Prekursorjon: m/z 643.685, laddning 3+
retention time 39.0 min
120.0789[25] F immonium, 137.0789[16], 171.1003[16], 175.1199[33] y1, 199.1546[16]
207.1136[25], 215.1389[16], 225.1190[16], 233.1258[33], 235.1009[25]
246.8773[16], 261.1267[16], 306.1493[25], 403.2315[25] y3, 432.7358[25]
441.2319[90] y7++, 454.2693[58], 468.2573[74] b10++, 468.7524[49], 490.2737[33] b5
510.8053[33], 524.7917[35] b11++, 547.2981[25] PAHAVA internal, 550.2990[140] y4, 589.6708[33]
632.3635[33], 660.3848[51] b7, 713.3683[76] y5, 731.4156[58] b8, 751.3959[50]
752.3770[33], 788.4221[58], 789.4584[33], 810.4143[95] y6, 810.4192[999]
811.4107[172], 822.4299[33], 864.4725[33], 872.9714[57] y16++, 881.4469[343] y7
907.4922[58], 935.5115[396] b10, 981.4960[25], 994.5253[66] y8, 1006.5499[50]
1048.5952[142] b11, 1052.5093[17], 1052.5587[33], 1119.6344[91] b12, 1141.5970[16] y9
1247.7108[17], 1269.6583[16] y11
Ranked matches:
1. LAPAHAVAGFIAPYFVER, high, 99%
PTMs: none
Chemical formula: C93H137N23O22
Calculated monoisotopic mass: 1928.0309 Da
Intensity explained: 48%
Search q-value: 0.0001
Protein match: Xylulose kinase (CEY00_Acc04823, A0A2R6RNB3)
Residues: 249-266
Order not shown by the fragments: L1-A2, P3-H5, A6-V7, V16-E17

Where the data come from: The sample comes from Actinidia chinensis. Proteins were cut into peptides with trypsin. The spectra were recorded on TripleTOF 6600.